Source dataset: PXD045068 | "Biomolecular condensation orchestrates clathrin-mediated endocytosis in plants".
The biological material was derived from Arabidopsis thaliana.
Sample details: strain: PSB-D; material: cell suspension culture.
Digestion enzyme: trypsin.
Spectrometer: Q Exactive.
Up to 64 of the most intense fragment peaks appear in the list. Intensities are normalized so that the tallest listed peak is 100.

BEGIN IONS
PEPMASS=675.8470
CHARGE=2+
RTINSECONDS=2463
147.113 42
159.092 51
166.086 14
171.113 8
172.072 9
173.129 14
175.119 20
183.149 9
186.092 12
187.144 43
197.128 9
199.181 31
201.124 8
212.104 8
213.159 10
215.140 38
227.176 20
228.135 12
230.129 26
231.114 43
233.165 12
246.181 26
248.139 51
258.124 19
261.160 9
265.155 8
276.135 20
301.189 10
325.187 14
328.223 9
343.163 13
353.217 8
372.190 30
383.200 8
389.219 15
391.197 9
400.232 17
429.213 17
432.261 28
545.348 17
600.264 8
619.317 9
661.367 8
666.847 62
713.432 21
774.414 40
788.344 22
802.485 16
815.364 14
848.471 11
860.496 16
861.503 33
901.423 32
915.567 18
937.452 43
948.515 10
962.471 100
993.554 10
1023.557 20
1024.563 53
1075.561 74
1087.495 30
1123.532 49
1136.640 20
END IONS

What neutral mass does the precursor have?
M = (m/z − 1.00728) × 2 = 1349.679 Da.

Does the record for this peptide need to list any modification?
None.

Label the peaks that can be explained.
147.113 y1; 246.181 y2; 432.261 y3; 545.348 y4; 774.414 y6; 962.471 y8; 1075.561 y9; 276.135 b2; 389.219 b3; 258.124 b2-H2O; 372.190 b3-NH3; 429.213 b4-NH3; 788.344 b7-H2O; 901.423 b8-H2O; 1087.495 b9-H2O; 248.139 a2; 666.847 precursor-H2O++; 171.113 int LG; 233.165 int FL-CO; 261.160 int FL; 343.163 int NDL; 159.092 Imm-W

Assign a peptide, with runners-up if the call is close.
QFLGMNDLWVK, confident

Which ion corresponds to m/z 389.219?
m/z 389.219 is b3: the first 3 residues (QFL), charge 1+.

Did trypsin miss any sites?
None were missed.